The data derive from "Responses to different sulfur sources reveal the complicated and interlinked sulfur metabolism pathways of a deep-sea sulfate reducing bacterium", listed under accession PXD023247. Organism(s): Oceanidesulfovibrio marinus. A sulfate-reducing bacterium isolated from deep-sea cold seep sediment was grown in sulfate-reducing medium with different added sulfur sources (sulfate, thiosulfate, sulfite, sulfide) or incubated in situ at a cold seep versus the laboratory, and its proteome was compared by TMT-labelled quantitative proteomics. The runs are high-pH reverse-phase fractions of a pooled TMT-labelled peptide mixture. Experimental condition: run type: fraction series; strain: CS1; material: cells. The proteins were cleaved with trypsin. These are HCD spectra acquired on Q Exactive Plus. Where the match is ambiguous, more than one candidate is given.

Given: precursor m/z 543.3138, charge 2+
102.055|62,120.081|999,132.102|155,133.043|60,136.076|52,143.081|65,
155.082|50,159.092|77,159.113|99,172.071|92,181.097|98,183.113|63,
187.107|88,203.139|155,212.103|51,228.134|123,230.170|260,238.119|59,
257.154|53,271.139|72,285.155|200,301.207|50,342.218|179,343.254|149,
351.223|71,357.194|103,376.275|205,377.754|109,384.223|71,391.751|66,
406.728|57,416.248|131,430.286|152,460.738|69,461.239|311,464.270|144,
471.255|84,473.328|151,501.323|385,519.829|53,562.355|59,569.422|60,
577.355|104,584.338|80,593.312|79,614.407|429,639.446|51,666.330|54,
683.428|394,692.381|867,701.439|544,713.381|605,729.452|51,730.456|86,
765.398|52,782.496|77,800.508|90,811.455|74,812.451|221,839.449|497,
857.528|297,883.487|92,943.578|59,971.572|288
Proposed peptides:
1) [+229.1629]-WPAEVAAL, 85%
Modified residues: a TMT 6/10/11-plex tag on the N-terminus
Elemental formula: C49[13C]4H81N10[15N]O13
Calculated monoisotopic mass: 1084.6120 Da
Precursor mass error: +1.0 ppm
Intensity explained: 17%
Backbone bonds with an ion: 6 of 7
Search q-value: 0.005
Precursor neutral mass: 1084.613 Da
Cleavage: one end was not made by the enzyme
Residues whose order the peaks leave open: P2-A3
Peak assignments: 102.055 E immonium | 132.102 y1 | 159.092 W immonium | 203.139 y2 | 230.170 intact tag | 416.248 b1 | 584.338 b3 | 713.381 b4 | 812.451 b5 | 883.487 b6